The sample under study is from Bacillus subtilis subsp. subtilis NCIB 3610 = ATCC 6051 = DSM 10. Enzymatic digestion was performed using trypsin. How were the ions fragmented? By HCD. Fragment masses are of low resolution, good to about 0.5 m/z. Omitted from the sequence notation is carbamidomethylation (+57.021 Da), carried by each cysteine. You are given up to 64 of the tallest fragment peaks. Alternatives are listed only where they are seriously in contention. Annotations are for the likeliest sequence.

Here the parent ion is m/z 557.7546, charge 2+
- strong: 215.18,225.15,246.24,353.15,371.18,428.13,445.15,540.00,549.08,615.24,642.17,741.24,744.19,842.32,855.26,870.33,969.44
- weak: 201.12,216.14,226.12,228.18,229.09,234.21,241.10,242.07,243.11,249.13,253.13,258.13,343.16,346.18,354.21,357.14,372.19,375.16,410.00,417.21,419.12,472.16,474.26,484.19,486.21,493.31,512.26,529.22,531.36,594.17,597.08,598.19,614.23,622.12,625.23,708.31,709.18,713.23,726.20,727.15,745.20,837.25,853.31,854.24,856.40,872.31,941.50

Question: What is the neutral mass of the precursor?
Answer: The value is 1113.495 Da, the product of (m/z − 1.00728) and 2.

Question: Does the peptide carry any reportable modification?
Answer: Nope.

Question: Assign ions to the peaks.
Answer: 234.21 -> y2, 486.21 -> y4, 615.24 -> y5, 744.19 -> y6, 872.31 -> y7, 493.31 -> y8^2+, 243.11 -> b2, 225.15 -> b2-H2O, 215.18 -> a2, 343.16 -> a3, 472.16 -> a4, 853.31 -> a7, 353.15 -> b3-H2O or y3-H2O, 371.18 -> y3 or b3, 726.20 -> b6-H2O or y6-H2O, 549.08 -> p-H2O^2+, 745.20 -> y6 13C

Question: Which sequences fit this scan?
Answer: ELQEEDHSK
Reliability: 99%

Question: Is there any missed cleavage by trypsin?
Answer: No.